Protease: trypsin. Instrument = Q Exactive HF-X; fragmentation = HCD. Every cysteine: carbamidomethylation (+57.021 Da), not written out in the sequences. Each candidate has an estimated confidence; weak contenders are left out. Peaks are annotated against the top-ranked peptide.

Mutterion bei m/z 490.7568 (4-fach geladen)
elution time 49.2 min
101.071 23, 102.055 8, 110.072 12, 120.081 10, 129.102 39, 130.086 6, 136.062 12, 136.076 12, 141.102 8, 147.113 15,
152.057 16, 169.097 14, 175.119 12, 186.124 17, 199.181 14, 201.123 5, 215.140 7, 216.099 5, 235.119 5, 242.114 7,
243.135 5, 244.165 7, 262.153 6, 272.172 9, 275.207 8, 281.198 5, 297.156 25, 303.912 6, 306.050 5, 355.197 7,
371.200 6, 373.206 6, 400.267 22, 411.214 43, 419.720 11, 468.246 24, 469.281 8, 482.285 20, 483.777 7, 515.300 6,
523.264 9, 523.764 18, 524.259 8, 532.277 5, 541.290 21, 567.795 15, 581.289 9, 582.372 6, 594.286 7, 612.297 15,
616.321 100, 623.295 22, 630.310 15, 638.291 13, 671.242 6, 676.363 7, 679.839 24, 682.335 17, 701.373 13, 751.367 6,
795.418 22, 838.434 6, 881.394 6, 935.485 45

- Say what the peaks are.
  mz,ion
175.119,y1
272.172,y2
400.267,y3
515.300,y4
701.373,y5
838.434,y6
419.720,y6²⁺
935.485,y7
468.246,y7²⁺
532.277,y8²⁺
567.795,y9²⁺
616.321,y10²⁺
411.214,y10³⁺
795.418,y14²⁺
243.135,b2
630.310,b6
523.764,y8-NH3²⁺
612.297,b6-H2O
215.140,a2
141.102,int(PA-CO)
169.097,int(PA)
216.099,int(QS)
235.119,int(PH)
297.156,int(PAQ)
101.071,imm(Q)
102.055,imm(E)
110.072,imm(H)

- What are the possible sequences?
  LEQSTAVPAQPHWDKPR
ID confidence: very high, 99%

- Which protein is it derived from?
  Presequence protease, mitochondrial (Pitrm1, Q8K411), residues 291 to 307.

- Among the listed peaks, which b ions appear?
  b2 and b6.

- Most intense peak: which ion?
  m/z: 616.321 | Ion: y10²⁺ | Description: the last 10 residues (PAQPHWDKPR), charge 2+

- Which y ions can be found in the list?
  y1, y2, y3, y4, y5, y6, y7, y8, y9, y10 and y14.